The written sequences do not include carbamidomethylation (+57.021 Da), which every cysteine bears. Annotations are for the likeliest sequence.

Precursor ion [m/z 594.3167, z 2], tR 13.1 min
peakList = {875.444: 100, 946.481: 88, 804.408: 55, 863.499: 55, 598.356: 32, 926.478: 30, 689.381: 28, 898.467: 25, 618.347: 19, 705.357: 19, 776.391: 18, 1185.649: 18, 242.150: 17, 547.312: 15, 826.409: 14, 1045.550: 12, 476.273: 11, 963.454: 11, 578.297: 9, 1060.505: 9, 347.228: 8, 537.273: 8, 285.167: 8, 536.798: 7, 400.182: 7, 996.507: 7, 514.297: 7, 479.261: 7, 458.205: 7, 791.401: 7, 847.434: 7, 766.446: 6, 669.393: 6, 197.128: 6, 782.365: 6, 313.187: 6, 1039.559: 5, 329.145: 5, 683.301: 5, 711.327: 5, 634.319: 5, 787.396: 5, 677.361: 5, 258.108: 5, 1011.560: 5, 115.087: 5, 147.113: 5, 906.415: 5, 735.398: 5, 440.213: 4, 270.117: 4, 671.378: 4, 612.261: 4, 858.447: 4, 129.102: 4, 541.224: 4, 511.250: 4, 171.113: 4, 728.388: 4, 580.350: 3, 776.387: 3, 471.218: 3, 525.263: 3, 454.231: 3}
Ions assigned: 147.113 [y1], 347.228 [y3], 476.273 [y4], 547.312 [y5], 618.347 [y6], 689.381 [y7], 804.408 [y8], 875.444 [y9], 946.481 [y10], 1045.550 [y11], 242.150 [b3], 313.187 [b4], 129.102 [y1-H2O], 671.378 [y7-H2O], 115.087 [a2], 171.113 [AV internal], 258.108 [AAD internal], 329.145 [AADA internal]
Possible identities:
1. AAVAADAAAETVK (confidence 0.99)
Chemical formula: C50H86N14O19
Calculated mass: 1186.6194 Da
Share of listed intensity explained: 48%
Protein match: Uncharacterized protein (CHLRE_12g520600v5, A8J5Y7)
Taxon: Chlamydomonas reinhardtii
Residues whose order the peaks leave open: T11-V12

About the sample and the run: The sample under study is from Chlamydomonas reinhardtii. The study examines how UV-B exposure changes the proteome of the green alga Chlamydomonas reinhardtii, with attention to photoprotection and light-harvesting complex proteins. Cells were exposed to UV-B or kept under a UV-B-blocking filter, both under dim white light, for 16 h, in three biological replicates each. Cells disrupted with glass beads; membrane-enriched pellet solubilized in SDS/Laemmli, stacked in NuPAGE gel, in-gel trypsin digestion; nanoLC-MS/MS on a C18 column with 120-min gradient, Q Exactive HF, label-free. Sample conditions: material: cells, membrane-enriched pellet; treatment: control (UV-B blocked); time: 16 h; medium: High Salt Medium. Proteins were subjected to digestion with trypsin. The experiment used Q Exactive HF as its mass spectrometer.